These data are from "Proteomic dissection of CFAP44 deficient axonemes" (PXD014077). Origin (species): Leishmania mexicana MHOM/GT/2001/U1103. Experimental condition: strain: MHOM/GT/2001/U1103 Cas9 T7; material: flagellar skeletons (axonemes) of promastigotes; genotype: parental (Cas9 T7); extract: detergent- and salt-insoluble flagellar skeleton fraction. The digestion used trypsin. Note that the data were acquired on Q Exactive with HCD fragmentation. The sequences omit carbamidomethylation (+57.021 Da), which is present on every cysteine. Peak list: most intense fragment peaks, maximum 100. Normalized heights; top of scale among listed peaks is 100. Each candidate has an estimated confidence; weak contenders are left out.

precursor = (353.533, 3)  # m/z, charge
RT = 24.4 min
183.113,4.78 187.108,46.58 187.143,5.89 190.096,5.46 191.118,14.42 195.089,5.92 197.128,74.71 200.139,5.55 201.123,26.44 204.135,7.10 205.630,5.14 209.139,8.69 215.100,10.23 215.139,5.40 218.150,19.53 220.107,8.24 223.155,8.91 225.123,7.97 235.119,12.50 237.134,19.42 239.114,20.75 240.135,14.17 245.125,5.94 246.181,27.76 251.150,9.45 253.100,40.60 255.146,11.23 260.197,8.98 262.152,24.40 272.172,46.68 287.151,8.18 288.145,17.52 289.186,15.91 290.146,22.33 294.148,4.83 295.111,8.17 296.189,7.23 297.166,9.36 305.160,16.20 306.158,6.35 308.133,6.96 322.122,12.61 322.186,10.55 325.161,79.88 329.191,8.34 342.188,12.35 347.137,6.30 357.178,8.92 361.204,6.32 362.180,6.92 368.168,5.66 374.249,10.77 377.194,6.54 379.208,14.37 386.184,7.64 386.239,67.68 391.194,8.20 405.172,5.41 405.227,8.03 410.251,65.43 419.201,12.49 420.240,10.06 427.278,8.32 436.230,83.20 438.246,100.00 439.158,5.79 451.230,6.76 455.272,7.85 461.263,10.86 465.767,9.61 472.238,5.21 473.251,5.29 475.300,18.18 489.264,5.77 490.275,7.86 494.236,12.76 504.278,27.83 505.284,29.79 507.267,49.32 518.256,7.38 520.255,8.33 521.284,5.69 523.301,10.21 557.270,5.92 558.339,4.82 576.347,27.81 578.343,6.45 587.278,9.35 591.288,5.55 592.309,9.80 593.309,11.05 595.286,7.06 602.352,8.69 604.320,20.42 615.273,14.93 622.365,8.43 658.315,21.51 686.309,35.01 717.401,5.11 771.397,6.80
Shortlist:
  QGRLPAGGFR | firm, 99%
Modified residues: none
Source protein: ADP/ATP translocase (LMXM_14_0990, E9APU4)
Protein positions: 84-93
Taxon: Leishmania mexicana
Observed mass: 1057.577 Da
Order not fixed by the main ion series: G2-R3, F9-R10
Annotation: y6-17^2+ at 294.148, y2-17 at 305.160, y2 at 322.186, b3-17 at 325.161, b3 at 342.188, y3-17 at 362.180, y3 at 379.208, y4-17 at 419.201, a4 at 427.278, y4 at 436.230, b4-17 at 438.246, b4 at 455.272, y9^2+ at 465.767, y5 at 507.267, y6 at 604.320, y7 at 717.401